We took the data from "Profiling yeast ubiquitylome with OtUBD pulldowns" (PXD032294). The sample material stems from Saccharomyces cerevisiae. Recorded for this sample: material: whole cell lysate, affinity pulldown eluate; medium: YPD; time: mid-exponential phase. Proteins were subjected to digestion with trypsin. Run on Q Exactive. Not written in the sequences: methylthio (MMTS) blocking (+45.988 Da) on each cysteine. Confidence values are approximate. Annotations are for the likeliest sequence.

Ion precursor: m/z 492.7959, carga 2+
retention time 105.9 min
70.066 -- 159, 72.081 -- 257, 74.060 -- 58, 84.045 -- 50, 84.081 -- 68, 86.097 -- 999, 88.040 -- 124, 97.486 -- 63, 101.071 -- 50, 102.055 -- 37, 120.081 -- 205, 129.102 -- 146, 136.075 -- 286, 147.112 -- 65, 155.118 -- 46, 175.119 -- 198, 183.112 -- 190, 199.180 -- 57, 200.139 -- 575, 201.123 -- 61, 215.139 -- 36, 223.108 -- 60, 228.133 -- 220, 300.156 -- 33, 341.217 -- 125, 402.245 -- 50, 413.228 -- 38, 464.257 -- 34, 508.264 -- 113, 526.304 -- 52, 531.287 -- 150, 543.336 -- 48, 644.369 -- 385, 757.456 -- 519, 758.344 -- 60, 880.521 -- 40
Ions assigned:
mz,ion
175.12,y1
402.25,y3
531.29,y4
644.37,y5
757.46,y6
228.13,b2
341.22,b3
200.14,a2
84.05,imm(E-H2O)
86.10,imm(L/I)
102.06,imm(E)
ID: NLLLENIR
Posterior probability: 0.99
Next best: none in contention
PTMs: none | Monoisotopic mass: 983.5764 Da | Precursor mass error: +0.9 ppm | Backbone bonds with an ion: 5 of 7 | Source protein: Boron transporter 1 (BOR1, P53838) | Protein positions: 559-566 | Order not fixed by the main ion series: N1-L2, N6-I7